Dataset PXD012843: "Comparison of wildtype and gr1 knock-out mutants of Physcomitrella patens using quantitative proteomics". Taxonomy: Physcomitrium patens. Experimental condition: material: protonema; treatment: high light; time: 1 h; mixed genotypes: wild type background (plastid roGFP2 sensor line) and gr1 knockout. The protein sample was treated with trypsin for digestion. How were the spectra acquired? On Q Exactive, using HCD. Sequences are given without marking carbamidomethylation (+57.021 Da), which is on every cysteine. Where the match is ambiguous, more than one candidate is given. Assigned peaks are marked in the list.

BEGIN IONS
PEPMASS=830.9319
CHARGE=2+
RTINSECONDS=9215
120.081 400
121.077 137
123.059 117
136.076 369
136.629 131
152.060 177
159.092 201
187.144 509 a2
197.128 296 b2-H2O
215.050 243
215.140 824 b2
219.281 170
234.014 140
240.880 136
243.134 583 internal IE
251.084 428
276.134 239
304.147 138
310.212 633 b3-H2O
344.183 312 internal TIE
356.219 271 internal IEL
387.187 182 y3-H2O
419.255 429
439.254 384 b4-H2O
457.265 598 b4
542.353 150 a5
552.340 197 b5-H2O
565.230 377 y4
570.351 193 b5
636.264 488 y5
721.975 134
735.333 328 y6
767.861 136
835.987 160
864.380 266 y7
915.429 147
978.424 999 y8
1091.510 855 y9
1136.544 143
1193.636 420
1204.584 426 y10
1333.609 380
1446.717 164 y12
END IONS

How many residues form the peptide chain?
14 residues.

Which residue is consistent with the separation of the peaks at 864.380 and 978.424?
Gap: 114.044 | Match: asparagine (N) | Residue mass: 114.043

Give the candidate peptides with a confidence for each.
LTIELINEVACEEK
How sure: 0.99
Not ruled out: none